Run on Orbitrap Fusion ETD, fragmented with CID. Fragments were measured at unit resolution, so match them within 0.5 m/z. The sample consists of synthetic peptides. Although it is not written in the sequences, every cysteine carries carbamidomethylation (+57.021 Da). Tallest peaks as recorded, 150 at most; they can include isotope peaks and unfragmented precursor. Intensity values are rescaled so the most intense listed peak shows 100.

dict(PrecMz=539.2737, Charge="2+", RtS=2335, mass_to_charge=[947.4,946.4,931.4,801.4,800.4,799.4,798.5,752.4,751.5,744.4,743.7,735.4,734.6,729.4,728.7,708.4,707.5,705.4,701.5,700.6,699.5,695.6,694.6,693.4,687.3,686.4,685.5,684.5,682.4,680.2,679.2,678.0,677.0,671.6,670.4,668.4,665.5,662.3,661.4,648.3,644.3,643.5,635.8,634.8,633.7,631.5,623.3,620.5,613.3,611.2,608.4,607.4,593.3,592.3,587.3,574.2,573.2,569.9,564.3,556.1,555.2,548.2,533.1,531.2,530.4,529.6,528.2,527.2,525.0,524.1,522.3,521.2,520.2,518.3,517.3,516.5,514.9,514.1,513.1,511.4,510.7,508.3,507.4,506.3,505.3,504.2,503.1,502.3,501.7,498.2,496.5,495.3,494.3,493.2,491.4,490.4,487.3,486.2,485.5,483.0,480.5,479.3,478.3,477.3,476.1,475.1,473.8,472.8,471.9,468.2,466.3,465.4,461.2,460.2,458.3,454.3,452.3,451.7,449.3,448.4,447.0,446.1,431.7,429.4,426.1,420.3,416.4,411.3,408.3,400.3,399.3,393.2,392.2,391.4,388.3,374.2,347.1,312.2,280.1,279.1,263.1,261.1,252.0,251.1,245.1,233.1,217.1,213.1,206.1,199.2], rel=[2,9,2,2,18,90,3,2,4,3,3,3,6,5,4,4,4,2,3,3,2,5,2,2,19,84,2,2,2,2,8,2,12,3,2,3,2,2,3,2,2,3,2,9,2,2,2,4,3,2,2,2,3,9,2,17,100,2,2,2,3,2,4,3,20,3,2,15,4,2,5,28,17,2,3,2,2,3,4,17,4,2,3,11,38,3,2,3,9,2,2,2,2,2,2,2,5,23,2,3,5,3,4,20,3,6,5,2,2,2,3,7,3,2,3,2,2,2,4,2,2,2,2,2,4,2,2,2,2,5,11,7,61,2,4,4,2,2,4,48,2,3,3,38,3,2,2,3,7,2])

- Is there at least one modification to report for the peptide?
  No, nothing to report.

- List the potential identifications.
  MFLISSSVHG, high

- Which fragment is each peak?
  213.1 y2; 251.1 a2; 261.1 b2-H2O; 279.1 b2; 374.2 b3-H2O; 392.2 b3; 393.2 b3 isotope; 399.3 y4; 468.2 y5-H2O; 477.3 a4; 486.2 y5; 501.7 b9^2; 505.3 b4; 506.3 b4 isotope; 530.4 prec-H2O^2; 555.2 y6-H2O; 573.2 y6; 592.3 b5; 593.3 b5 isotope; 686.4 y7; 687.3 y7 isotope; 799.4 y8; 800.4 y8 isotope; 946.4 y9; 947.4 y9 isotope